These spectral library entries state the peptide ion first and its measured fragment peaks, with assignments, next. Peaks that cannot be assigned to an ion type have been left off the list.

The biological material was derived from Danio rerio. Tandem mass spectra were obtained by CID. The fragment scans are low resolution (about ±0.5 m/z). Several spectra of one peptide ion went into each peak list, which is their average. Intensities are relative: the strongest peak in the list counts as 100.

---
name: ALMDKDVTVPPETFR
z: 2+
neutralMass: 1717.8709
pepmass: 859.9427
productMz: [423.20,649.40,746.40,747.40,773.40,845.60,929.60,946.60,955.60,973.60,974.60,1045.60,1046.60,1160.80]
i: [10,7,100,50,13,9,6,18,11,28,12,12,7,12]
assignment: ["y3","y5","y6","y6 isotope","b7","y7","y8-NH3","y8","b9-H2O","b9","b9 isotope","y9","y9 isotope","y10"]
Probability: 99%

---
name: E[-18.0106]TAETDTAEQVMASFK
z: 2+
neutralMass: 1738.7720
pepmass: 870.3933
productMz: [294.00,381.20,435.20,452.20,583.20,682.40,730.40,783.40,792.60,810.40,861.40,930.60,939.60,1111.80,1157.60,1288.60,1359.80,1446.80,1575.60]
i: [15,65,11,34,38,22,31,40,16,22,100,13,48,16,56,43,43,14,14]
assignment: ["y2","y3","y4-NH3","y4","y5","y6","b7","b8-H2O","y7-H2O","y7","precursor-H2O++","b9","y8","y10","b11","b12","b13","b14","b15-H2O"]
Probability: 99%